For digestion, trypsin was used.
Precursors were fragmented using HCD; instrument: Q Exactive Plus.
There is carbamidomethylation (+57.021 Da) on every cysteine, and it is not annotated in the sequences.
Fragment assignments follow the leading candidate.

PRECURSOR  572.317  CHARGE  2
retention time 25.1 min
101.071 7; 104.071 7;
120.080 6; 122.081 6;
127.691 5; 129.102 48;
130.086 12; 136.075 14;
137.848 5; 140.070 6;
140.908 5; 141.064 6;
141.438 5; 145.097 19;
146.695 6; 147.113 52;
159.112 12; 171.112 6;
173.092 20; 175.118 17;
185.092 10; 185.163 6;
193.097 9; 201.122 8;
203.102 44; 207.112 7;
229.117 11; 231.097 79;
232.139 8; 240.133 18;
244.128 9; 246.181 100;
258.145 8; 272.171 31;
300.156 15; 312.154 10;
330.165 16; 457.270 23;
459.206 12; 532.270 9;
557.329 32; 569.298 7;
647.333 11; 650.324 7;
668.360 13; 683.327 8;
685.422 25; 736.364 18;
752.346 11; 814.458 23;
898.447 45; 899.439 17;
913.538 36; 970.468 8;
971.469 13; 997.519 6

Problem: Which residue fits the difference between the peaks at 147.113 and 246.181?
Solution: A difference of 99.068 is observed; it matches valine (V), residue mass 99.068.

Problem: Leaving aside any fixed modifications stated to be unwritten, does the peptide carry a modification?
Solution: Nope.

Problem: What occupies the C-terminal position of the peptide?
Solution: It is lysine (K).

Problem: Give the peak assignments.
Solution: 147.113 [y1 +K], 246.181 [y2 +V], 557.329 [y5 +PVD], 685.422 [y6 +K], 814.458 [y7 +E], 913.538 [y8 +V], 457.270 [y8 2+], 231.097 [b2 +TE], 330.165 [b3 +V], 459.206 [b4 +E], 898.447 [b8], 997.519 [b9 +V], 129.102 [y1-H2O], 130.086 [y1-NH3], 312.154 [b3-H2O], 569.298 [b5-H2O], 203.102 [a2], 201.122 [internal-EV-CO], 229.117 [internal-EV], 240.133 [internal-EK-H2O], 258.145 [internal-EK]

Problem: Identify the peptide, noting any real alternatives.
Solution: TEVEKPVDVK
Confidence in the match: confident, 99%

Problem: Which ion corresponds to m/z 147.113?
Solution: The ion y1 gives the peak at m/z 147.113; it corresponds to the last residue (K), charge 1+.

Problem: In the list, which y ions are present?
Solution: y1, y2, y5, y6, y7 and y8.